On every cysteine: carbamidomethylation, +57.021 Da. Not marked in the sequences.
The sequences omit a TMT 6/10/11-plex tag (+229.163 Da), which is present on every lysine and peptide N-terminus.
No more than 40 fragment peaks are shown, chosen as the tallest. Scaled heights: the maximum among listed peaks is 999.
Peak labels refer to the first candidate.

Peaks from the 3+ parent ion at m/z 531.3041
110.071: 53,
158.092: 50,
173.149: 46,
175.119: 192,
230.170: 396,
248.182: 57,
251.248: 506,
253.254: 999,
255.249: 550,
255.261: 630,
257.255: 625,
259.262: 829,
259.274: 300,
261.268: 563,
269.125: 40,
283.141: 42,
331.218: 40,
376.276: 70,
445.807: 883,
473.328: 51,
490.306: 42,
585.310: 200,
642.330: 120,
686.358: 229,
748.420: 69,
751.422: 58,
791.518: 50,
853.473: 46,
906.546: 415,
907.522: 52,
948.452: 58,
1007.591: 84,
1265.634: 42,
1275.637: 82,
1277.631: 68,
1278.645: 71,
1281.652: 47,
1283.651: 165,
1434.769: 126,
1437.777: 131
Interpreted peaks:
158.092,y1-NH3
175.119,y1
230.170,whole tag
585.310,y5
686.358,y6
791.518,b3
906.546,b4
948.452,y8
1007.591,b5
Putative peptide: GKFDTPANQR
Posterior probability: 90%
Also possible: none
Modifications: only the fixed ones; Molecular formula: C64[13C]8H116N18[15N]2O20; Monoisotopic mass: 1590.8884 Da; From protein: Nucleolin (MGAL_10B010794, A0A8B6CDF0); Organism: Mytilus galloprovincialis; Measured neutral mass: 1590.890 Da; Residues whose order the peaks leave open: G1-K2, P6-Q9

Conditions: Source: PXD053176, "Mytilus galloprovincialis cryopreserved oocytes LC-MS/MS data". Organism of origin: Mytilus galloprovincialis. Sample conditions: material: oocytes; multiplexed conditions: seawater control, DMSO 1.5 M, ethylene glycol 1.5 M, each cryoprotectant with flash freezing or monitored slow freezing; fraction: 6. Proteins were digested with trypsin. Acquired on LTQ Orbitrap Elite.